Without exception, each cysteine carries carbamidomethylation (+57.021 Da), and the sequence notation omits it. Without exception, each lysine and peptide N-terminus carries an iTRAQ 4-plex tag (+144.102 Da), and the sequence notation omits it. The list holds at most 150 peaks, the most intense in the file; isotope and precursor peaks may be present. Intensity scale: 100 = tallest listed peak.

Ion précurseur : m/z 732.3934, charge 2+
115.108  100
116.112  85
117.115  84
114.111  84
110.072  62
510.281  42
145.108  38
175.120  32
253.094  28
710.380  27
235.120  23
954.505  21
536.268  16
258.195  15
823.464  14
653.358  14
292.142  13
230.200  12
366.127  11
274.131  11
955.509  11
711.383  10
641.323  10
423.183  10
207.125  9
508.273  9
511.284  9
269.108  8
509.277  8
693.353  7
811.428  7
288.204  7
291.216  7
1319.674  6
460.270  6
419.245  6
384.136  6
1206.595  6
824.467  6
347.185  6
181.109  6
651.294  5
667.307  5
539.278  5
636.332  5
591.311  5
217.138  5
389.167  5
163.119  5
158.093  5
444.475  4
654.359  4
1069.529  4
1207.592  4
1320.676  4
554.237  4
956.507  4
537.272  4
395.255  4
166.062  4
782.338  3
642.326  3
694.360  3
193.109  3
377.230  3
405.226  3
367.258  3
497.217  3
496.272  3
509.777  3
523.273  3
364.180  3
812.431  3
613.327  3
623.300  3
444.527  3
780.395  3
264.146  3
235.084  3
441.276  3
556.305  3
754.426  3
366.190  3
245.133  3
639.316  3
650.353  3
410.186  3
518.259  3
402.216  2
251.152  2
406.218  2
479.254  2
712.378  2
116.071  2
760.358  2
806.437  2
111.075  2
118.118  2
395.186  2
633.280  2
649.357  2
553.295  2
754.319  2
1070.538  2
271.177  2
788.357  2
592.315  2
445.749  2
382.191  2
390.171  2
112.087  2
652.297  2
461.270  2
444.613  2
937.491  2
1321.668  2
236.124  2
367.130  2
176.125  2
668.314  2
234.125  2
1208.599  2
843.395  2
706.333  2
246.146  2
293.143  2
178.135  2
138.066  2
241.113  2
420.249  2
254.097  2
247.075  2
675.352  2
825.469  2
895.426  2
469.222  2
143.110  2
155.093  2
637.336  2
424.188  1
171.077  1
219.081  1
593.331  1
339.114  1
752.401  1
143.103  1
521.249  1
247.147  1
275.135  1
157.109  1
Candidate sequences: {"LHDMLGPHMLR": "99%"}
Mods: only the fixed ones | Formula: C61[13C]3H106N19[15N]O15S2 | Theoretical neutral mass: 1462.7659 Da | Error: +4.3 ppm | Share of listed intensity explained: 79% | Bonds covered: 10 of 10 | Species: Homo sapiens | Observed mass: 1462.772 Da
Fragment matches:
ion	m/z
H immonium	110.072
H immonium iso1	111.075
R-17 immonium	112.087
reporter ion	114.111
reporter ion	115.108
reporter ion	116.112
reporter ion	117.115
reporter ion iso1	118.118
tag ion	145.108
y1-18	157.109
y1-17	158.093
y1	175.120
y1 iso1	176.125
PH-28 internal	207.125
ML-28 internal	217.138
DM-28 internal	219.081
a1	230.200
PH internal	235.120
PH internal iso1	236.124
HM-28 internal	241.113
ML internal	245.133
DM internal	247.075
HD internal	253.094
HD internal iso1	254.097
b1	258.195
HM internal	269.108
y2-17	271.177
y2	288.204
GPH internal	292.142
GPH internal iso1	293.143
a2	367.258
HML internal	382.191
HDM internal	384.136
b2	395.255
y3-17	402.216
LGPH internal	405.226
b6^2+	406.218
y3	419.245
y3 iso1	420.249
GPHM internal	423.183
GPHM internal iso1	424.188
HDML internal	497.217
b3	510.281
b3 iso1	511.284
b8^2+	523.273
y4-17	539.278
y4	556.305
a4	613.327
y5-17	636.332
y5-17 iso1	637.336
b4	641.323
b4 iso1	642.326
y5	653.358
y5 iso1	654.359
y6-17	693.353
y6-17 iso1	694.360
y6	710.380
y6 iso1	711.383
y6 iso2	712.378
y7-17	806.437
b6	811.428
b6 iso1	812.431
y7	823.464
y7 iso1	824.467
y7 iso2	825.469
y8	954.505
y8 iso1	955.509
y8 iso2	956.507
y9	1069.529
y9 iso1	1070.538
y10	1206.595
y10 iso1	1207.592
y10 iso2	1208.599

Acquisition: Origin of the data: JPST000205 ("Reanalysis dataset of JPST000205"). The sample under study is from Homo sapiens. The sample: strain: HCT116; material: cells; health: colorectal cancer; itraq mix: metastatic clone (116, 117) vs non-metastatic parent clone (114, 115). Proteins were subjected to digestion with trypsin. Source instrument: LTQ Orbitrap Velos.